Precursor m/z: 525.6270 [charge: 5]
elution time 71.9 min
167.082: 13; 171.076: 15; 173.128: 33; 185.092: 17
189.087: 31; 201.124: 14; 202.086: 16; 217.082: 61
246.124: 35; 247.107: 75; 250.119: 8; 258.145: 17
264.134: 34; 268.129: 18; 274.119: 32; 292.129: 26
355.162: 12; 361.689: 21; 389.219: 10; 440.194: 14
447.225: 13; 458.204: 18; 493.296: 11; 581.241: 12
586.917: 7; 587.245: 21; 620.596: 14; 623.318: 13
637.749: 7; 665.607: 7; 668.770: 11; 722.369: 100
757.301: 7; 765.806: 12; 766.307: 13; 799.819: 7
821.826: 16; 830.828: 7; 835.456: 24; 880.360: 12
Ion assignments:
389.219 y3 +NQK
623.318 y5 +AY
668.770 y12 2+
765.806 y14 2+ +GH
586.917 y16 3+ +VE
620.596 y17 3+ +T
292.129 b2 +QY
258.145 y2-NH3
268.129 y4-NH3 2+
757.301 y14-NH3 2+
821.826 y15-NH3 2+
274.119 b2-H2O
458.204 b4-H2O
264.134 a2
766.307 y14 2+ M+1
Candidate: QYPSTSTTVEGHTDSVGTDAYNQK + a calcium ion in place of two protons (+37.947 Da) (site open) (about even)
Observed mass: 2623.099 Da

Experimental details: The sample was sourced from Pseudomonas aeruginosa PAO1. Sample details: material: cells; medium: M9 minimal medium; time: 16 h (mid-log phase). For digestion, trypsin was used. The peptides were measured on Q Exactive.